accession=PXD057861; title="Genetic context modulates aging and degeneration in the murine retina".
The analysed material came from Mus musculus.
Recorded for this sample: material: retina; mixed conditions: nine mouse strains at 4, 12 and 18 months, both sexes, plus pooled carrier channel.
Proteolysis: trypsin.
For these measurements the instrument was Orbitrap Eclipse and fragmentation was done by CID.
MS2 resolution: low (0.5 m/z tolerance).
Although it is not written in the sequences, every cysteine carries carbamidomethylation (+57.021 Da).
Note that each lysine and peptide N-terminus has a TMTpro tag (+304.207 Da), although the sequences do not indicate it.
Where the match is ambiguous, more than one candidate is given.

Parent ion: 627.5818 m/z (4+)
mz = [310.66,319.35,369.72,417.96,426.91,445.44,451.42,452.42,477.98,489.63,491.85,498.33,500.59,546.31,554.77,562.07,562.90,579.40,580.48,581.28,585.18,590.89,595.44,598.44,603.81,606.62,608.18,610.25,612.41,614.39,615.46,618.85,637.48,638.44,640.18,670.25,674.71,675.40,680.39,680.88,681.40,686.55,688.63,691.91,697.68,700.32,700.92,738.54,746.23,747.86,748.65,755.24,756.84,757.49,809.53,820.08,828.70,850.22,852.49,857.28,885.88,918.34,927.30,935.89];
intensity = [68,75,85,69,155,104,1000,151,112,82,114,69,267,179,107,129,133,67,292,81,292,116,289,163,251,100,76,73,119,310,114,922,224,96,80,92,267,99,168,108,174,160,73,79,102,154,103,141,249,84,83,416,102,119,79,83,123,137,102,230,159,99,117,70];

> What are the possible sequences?
SSTTNGFDDGIIWATWK, 99%

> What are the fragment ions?
451.42 [y1+], 637.48 [y2+], 319.35 [y2++], 738.54 [y3+], 809.53 [y4+], 498.33 [y5++], 640.18 [y8++], 697.68 [y9++], 755.24 [y10++], 828.70 [y11++], 857.28 [y12++], 580.48 [b3+], 681.40 [b4+], 852.49 [b6+], 700.32 [b11++], 850.22 [b13++], 935.89 [b15++], 688.63 [y9-H2O++], 452.42 [y1+ iso1], 581.28 [b3+ iso1], 638.44 [y2+ iso1]

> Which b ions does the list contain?
b3, b4, b6, b11, b13 and b15.

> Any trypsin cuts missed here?
None.

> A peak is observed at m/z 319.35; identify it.
The ion y2++ gives the peak at m/z 319.35; it corresponds to the last 2 residues (WK), charge 2+.

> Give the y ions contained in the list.
y1, y2, y3, y4, y5, y8, y9, y10, y11 and y12.